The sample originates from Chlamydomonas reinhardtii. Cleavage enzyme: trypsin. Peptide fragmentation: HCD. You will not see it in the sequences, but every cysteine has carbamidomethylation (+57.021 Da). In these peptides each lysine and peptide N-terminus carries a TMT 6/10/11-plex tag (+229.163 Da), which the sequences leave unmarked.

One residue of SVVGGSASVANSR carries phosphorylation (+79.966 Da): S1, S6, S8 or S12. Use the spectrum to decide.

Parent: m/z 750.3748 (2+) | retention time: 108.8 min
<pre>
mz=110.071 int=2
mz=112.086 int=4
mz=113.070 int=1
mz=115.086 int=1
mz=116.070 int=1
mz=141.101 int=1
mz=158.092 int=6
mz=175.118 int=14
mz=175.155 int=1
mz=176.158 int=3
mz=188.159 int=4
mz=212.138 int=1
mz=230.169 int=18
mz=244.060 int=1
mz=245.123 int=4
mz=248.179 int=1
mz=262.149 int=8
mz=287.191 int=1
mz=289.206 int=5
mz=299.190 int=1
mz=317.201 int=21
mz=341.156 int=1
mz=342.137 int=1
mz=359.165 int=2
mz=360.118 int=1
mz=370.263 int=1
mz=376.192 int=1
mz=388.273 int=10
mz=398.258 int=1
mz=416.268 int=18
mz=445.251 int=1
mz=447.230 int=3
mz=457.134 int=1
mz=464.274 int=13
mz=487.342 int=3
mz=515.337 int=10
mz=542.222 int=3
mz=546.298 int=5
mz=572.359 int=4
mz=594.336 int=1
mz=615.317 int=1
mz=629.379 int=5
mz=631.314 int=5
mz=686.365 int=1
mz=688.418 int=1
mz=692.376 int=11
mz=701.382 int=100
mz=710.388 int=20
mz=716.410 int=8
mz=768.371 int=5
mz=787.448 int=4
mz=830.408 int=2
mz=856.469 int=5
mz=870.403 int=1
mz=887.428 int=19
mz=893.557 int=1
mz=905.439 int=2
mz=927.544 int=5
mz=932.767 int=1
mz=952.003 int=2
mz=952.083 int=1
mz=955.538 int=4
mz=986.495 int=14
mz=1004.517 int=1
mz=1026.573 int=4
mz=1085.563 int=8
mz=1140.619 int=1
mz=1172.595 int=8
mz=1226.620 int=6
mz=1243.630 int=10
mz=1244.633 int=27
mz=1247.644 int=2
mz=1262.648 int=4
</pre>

So it is S8: SVVGGSAS(ph)VANSR. Putting the modification on S8 matches b6 at 716.410 and b7 at 787.448; putting it on S6 does not. The evidence from y2 at 262.149, y4 at 447.230 and y5 at 546.298 fits S8 and not S12. Placement on S8 fits b1 at 317.201, b2 at 416.268 and b3 at 515.337; placement on S1 does not.

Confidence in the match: firm, 99%
Peaks accounted for: 112.086 -> imm R-NH3; 158.092 -> y1-NH3; 175.118 -> y1; 230.169 -> whole tag; 245.123 -> y2-NH3; 262.149 -> y2; 289.206 -> a1; 317.201 -> b1; 359.165 -> y3-NH3; 376.192 -> y3; 388.273 -> a2; 398.258 -> b2-H2O; 416.268 -> b2; 447.230 -> y4; 487.342 -> a3; 515.337 -> b3; 546.298 -> y5; 572.359 -> b4; 615.317 -> y6-H3PO4; 629.379 -> b5; 688.418 -> a6; 701.382 -> prec-H3PO4++; 716.410 -> b6; 787.448 -> b7; 830.408 -> y9-H3PO4; 856.469 -> b8-H3PO4; 887.428 -> y10-H3PO4; 955.538 -> b9-H3PO4; 986.495 -> y11-H3PO4; 1026.573 -> b10-H3PO4; 1085.563 -> y12-H3PO4; 1140.619 -> b11-H3PO4